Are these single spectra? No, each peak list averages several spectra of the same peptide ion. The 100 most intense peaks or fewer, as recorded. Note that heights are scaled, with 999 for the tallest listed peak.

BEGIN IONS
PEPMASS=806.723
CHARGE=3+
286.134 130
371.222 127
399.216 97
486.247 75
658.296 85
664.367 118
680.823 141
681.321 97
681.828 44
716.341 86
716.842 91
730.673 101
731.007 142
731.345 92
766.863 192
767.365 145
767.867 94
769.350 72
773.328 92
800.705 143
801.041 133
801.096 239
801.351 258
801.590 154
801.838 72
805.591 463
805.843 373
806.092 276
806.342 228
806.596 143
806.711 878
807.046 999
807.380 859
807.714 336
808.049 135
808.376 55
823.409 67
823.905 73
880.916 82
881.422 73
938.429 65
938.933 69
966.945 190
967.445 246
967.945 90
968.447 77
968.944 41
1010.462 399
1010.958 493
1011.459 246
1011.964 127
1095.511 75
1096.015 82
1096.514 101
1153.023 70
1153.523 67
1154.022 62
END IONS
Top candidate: LDGLSGDDITAPTEHGHGVLEER
Confidence: almost certain, 99%
Molecular formula: C101H160N30O39
Share of listed intensity explained: 75%
Residues whose order the peaks leave open: P12-R23
Peak identities: 807.046 = parent 3+ M+1; 806.711 = parent 3+; 807.380 = parent 3+ M+2; 1010.958 = y19 2+ M+1; 1010.462 = y19 2+; 807.714 = parent 3+ M+3; 967.445 = y18 2+ M+1; 1011.459 = y19 2+ M+2; 766.863 = y14 2+; 966.945 = y18 2+; 767.365 = y14 2+ M+1; 800.705 = parent-H2O 3+; 731.007 = y21 3+ M+1; 680.823 = y12 2+; 801.041 = parent-H2O 3+ M+1; 286.134 = b3; 371.222 = a4; 1011.964 = y19 2+ M+3; 1096.514 = y21 2+ M+2; 730.673 = y21 3+; 681.321 = y12 2+ M+1; 399.216 = b4; 767.867 = y14 2+ M+2; 773.328 = b8; 731.345 = y21 3+ M+2; 716.842 = y13 2+ M+1; 967.945 = y18 2+ M+2; 716.341 = y13 2+; 658.296 = b7; 1096.015 = y21 2+ M+1; 880.916 = y16 2+; 968.447 = y18 2+ M+3; 1095.511 = y21 2+; 486.247 = b5; 823.905 = y15 2+ M+1; 881.422 = y16 2+ M+1; 1153.023 = y22 2+; 938.933 = y17 2+ M+1; 1153.523 = y22 2+ M+1; 823.409 = y15 2+; 938.429 = y17 2+; 1154.022 = y22 2+ M+2; 681.828 = y12 2+ M+2

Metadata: organism=Zea mays. Note that fragmentation was by CID.